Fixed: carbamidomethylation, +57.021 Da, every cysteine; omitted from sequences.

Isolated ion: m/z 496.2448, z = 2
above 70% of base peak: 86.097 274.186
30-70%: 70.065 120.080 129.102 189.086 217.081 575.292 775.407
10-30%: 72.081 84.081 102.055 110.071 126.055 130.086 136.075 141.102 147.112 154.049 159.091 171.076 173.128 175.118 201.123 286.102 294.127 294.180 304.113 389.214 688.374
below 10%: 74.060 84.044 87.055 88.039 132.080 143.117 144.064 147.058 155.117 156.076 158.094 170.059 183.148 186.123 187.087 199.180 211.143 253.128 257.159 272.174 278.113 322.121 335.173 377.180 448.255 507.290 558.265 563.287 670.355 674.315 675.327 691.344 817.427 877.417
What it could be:
1. SESIWDVR [very high]
Modified residues: none
Calculated mass: 990.4771 Da
Mass error: -2.0 ppm
Share of listed intensity explained: 55%
Protein's organism: Mytilus edulis
Neutral mass: 990.475 Da
Order taken from the database: S1-E2
Interpreted peaks: 72.081 [V immonium]; 84.044 [E-H2O immonium]; 86.097 [L/I immonium]; 88.039 [D immonium]; 102.055 [E immonium]; 158.094 [y1-NH3+]; 159.091 [W immonium]; 173.128 [int. SI-CO]; 175.118 [y1+]; 189.086 [a2+]; 201.123 [int. SI]; 217.081 [b2+]; 257.159 [y2-NH3+]; 274.186 [y2+]; 286.102 [b3-H2O+]; 304.113 [b3+]; 389.214 [y3+]; 558.265 [y4-NH3+]; 575.292 [y4+]; 688.374 [y5+]; 775.407 [y6+]

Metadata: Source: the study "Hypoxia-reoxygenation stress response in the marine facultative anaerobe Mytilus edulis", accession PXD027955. Species of origin: Mytilus edulis. The sample: material: digestive gland mitochondria; extract: phosphoprotein enrichment; treatment: normoxic control. Protein digestion was performed with trypsin. Instrument = Q Exactive.